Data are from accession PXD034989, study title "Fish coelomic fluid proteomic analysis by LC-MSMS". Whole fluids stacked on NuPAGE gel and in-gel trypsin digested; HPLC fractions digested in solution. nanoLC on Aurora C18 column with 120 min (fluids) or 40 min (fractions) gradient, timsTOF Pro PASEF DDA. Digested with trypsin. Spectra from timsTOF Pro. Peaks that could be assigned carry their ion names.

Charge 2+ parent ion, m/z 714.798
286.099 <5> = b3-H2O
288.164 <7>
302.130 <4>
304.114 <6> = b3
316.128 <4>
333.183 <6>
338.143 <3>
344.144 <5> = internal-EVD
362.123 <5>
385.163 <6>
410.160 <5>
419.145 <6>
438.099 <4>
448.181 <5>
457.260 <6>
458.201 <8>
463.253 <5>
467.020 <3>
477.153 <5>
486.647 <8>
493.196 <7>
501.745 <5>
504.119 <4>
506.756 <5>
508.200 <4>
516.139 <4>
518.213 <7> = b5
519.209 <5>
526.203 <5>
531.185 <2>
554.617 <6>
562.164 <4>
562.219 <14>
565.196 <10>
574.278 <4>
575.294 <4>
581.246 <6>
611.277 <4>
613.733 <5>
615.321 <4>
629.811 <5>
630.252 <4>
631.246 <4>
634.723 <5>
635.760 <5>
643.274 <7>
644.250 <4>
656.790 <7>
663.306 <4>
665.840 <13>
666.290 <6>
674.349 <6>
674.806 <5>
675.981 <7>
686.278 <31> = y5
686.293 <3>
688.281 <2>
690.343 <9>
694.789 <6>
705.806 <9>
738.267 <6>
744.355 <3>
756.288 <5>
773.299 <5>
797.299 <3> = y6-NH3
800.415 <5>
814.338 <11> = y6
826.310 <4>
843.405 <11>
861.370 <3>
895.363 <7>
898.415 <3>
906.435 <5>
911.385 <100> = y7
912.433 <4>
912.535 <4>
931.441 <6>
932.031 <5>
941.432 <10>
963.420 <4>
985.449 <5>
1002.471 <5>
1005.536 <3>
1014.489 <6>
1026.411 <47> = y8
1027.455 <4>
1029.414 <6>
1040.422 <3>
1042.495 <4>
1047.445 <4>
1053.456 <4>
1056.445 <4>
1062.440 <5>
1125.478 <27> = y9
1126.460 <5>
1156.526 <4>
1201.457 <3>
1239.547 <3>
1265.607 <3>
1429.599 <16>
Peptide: SSEVDPQGC(cam)MYR
Reliability: good
Not ruled out: nothing close
Cleavages seen: 5 of 11; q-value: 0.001